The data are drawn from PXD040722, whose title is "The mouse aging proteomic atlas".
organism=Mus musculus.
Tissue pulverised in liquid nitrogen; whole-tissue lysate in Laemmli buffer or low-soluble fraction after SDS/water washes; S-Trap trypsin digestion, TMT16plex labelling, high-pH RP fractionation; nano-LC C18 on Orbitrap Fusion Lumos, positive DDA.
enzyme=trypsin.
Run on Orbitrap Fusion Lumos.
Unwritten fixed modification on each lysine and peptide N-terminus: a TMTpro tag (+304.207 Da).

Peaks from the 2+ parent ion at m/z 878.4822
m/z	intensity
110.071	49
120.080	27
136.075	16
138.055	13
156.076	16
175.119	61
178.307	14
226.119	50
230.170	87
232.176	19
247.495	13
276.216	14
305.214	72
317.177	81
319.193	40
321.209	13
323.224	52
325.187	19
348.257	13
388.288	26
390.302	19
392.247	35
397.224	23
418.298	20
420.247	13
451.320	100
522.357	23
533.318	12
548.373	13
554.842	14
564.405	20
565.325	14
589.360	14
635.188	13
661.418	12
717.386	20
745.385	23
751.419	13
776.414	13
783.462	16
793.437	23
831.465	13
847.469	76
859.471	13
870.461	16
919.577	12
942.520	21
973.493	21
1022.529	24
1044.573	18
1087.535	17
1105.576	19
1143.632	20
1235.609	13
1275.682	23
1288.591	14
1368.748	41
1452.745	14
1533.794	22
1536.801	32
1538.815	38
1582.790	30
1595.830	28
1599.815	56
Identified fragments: 451.320 [y1 +K] | 522.357 [y2 +A] | 783.462 [y4 +NF] | 392.247 [b1 +S] | 745.385 [b3 +YW(kyn)] | 973.493 [b5 +LD] | 1087.535 [b6 +N] | 717.386 [a3] | 120.080 [imm(F)] | 136.075 [imm(Y)] | 305.214 [whole tag]
Proposed sequence: SYW(kyn)LDNFAK
Reliability: very likely, 90%
Elemental formula: C70[13C]14H124N14[15N]4O22
Calculated mass: 1754.9489 Da
Precursor error: +0.6 ppm
Intensity explained: 21%
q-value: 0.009
Protein: Mitochondrial adenyl nucleotide antiporter SLC25A24 (Slc25a24, Q8BMD8)
Species: Mus musculus
Precursor neutral mass: 1754.950 Da